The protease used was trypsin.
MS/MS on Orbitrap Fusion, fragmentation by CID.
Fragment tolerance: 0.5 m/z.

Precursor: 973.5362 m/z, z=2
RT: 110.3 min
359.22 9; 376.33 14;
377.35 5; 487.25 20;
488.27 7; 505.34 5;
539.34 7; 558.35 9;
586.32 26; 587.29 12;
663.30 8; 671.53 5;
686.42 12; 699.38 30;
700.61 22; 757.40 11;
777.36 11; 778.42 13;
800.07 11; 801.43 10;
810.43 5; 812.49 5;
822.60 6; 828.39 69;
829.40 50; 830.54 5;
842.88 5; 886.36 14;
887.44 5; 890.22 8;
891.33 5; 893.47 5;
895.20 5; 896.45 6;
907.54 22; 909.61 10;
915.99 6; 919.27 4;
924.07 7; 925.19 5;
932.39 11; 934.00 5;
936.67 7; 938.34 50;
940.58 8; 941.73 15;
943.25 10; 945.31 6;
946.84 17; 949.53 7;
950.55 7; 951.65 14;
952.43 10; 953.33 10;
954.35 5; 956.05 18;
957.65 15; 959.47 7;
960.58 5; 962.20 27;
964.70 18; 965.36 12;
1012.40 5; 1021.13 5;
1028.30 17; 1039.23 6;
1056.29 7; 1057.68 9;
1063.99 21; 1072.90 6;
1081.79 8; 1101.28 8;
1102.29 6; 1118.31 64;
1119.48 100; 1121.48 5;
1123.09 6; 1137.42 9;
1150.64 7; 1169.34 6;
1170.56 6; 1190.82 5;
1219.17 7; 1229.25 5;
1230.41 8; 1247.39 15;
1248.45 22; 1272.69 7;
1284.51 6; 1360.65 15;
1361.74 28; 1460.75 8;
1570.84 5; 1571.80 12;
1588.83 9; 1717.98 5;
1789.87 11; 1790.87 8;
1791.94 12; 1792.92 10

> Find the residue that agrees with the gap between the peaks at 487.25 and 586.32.
The match is valine (V): gap 99.07, residue mass 99.07.

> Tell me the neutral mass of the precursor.
1945.058 Da, obtained as 2 × (m/z − 1.00728).

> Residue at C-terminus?
K (lysine).

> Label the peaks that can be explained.
  359.22 b1 or y1-NH3
  376.33 y1
  377.35 y1 iso1
  487.25 b2
  505.34 y2
  558.35 a3
  586.32 b3
  587.29 b3 iso1
  663.30 y4
  699.38 b4
  777.36 y5
  810.43 b5-H2O
  828.39 b5
  907.54 b6-H2O
  964.70 p-H2O^2+
  1118.31 y8
  1360.65 y10

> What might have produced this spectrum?
[+229.1629]-EQVLEPMLNGTEK[+229.1629] (0.99)